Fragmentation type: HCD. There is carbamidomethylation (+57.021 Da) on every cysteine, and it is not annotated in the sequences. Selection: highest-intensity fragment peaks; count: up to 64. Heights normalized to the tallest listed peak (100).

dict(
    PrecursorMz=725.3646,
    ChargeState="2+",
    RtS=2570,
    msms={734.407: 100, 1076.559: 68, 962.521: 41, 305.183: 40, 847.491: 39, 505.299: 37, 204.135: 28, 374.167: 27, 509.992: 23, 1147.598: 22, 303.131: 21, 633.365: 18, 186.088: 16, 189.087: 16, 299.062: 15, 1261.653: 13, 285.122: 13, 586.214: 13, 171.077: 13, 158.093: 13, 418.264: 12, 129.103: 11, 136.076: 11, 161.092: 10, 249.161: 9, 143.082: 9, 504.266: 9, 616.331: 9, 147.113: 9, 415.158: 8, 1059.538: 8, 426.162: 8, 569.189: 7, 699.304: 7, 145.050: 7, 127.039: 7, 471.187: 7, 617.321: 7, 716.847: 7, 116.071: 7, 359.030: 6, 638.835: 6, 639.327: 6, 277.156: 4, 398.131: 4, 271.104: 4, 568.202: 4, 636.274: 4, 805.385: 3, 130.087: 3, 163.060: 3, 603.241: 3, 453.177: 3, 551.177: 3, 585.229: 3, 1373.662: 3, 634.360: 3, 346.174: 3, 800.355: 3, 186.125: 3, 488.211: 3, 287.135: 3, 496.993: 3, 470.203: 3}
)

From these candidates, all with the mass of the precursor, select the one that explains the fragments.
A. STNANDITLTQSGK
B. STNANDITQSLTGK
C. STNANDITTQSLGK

It is B, STNANDITQSLTGK. Ion types: b and y; matched: 14 for A, 17 for B and 14 for C.

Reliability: 0.99
Labelled peaks: 147.113 is y1, 204.135 is y2, 305.183 is y3, 418.264 is y4, 505.299 is y5, 633.365 is y6, 734.407 is y7, 847.491 is y8, 962.521 is y9, 1076.559 is y10, 1147.598 is y11, 1261.653 is y12, 189.087 is b2, 303.131 is b3, 374.167 is b4, 488.211 is b5, 603.241 is b6, 129.103 is y1-H2O, 130.087 is y1-NH3, 186.125 is y2-H2O, 616.331 is y6-NH3, 1059.538 is y10-NH3, 171.077 is b2-H2O, 285.122 is b3-H2O, 470.203 is b5-H2O, 471.187 is b5-NH3, 585.229 is b6-H2O, 586.214 is b6-NH3, 161.092 is a2, 346.174 is a4, 716.847 is p-NH3++, 158.093 is internal NA-CO, 186.088 is internal NA, 287.135 is internal TNA, 415.158 is internal NAND